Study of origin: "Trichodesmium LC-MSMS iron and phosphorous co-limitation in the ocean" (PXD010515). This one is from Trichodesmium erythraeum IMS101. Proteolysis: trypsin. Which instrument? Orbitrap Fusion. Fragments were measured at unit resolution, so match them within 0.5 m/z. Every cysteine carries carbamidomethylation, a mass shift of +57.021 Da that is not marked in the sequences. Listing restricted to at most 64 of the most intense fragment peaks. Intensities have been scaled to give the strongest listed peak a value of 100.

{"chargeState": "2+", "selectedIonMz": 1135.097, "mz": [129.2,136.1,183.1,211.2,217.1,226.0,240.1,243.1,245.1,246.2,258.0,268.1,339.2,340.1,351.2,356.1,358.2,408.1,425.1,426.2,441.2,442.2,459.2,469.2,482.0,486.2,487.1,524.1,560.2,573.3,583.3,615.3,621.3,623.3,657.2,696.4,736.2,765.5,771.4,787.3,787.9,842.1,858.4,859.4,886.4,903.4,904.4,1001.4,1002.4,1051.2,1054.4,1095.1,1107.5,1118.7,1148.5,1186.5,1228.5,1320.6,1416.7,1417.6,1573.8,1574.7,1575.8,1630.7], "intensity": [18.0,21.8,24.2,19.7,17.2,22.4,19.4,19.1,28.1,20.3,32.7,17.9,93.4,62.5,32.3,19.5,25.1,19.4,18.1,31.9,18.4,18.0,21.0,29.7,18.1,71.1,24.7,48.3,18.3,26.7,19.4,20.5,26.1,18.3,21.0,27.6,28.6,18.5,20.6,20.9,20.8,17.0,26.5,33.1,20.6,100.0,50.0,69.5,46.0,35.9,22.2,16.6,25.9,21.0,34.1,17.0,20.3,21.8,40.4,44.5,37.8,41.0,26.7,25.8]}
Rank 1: FPIQPIPGVGDFPTTENALQK
Confidence: secure
Competing matches: none found
Elemental formula: C105H161N25O31; Calculated mass: 2268.1790 Da; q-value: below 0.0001; Protein match: Cell surface protein (Tery_1874, Q114E4); Residues: 195-215; Observed mass: 2268.179 Da; Order not shown by the fragments: F1-P2, P7-V9, G10-D11, P13-E16, A18-K21
Fragment matches: y4 (459.2), y5 (573.3), y9 (1001.4), y10 (1148.5), y12 (1320.6), y15 (1573.8), y15++ (787.3), b2 (245.1), b3 (358.2), b4 (486.2), b5 (583.3), b6 (696.4), y4-H2O (441.2), y8-H2O (886.4), y11-H2O++ (623.3), b4-NH3 (469.2), a2 (217.1), a7 (765.5), b4 iso1 (487.1), y9 iso1 (1002.4), y15 iso1 (1574.7)